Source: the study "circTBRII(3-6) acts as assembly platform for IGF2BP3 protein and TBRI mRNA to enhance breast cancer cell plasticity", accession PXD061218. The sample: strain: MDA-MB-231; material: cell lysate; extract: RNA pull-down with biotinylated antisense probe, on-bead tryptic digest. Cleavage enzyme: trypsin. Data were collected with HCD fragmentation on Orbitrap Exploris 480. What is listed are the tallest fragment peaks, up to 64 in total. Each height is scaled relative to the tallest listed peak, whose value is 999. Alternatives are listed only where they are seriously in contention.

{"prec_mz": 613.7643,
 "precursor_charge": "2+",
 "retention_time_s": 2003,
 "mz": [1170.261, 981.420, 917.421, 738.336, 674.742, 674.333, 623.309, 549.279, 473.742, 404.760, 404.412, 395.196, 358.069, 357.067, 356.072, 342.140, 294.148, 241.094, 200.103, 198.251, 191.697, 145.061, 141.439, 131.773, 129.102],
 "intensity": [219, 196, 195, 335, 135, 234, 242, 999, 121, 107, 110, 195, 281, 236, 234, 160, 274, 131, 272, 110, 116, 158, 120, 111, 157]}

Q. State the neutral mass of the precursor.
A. 1225.514 Da = 2 × (m/z − 1.00728).

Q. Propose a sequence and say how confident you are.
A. SGTNEDDLTM(ox)K
Probability: 99%

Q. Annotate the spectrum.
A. y6 738.336, y2 294.148, y5 623.309, y6-CH4SO 674.333, y8 981.420, y3 395.196, y8-CH4SO 917.421, b4-H2O 342.140, b2 145.061, y1-H2O 129.102

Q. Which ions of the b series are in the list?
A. b2.

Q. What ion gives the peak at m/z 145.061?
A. Identity of m/z 145.061: b2 - the first 2 residues (SG), charge 1+.

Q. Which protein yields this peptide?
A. DNA-directed RNA polymerase III subunit RPC1 (POLR3A, O14802), residues 272 to 282.